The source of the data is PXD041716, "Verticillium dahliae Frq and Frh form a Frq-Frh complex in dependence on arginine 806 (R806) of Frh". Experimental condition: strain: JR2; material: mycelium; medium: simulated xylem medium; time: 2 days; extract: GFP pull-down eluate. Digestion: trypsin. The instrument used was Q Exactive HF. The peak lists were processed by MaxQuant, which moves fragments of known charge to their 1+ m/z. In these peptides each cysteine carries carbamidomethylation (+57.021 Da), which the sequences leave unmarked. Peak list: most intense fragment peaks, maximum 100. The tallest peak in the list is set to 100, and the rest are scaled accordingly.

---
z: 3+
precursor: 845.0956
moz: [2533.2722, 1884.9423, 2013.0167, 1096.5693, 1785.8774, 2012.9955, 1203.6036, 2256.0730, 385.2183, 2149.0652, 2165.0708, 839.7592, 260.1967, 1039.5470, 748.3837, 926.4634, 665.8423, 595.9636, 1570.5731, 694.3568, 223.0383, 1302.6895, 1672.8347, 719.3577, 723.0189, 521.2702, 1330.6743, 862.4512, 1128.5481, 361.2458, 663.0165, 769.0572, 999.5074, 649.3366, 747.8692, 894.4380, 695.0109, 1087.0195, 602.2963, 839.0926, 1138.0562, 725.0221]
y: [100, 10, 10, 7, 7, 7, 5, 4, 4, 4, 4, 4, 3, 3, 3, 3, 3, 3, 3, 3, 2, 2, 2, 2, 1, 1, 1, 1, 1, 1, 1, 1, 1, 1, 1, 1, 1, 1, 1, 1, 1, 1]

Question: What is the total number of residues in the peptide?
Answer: A total of 22 residues.

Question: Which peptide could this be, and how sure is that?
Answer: VERPTTQNLGPHGFHNVQCTIK
Estimated probability: 99%

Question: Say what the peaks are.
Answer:
260.1967  y2
361.2458  y3
521.2702  y4
649.3366  y5
862.4512  y7
999.5074  y8
1203.6036  y10
602.2963  y10++
719.3577  y12++
747.8692  y13++
2149.0652  y19
769.0572  y20+++
385.2183  b3
926.4634  b8
1039.5470  b9
1096.5693  b10
1330.6743  b12
665.8423  b12++
694.3568  b13++
1785.8774  b16
1884.9423  b17
2012.9955  b18
1087.0195  b19++
1128.5481  y9-H2O
2256.0730  b20-H2O
1302.6895  a12
839.0926  precursor-H2O+++
2533.2722  precursor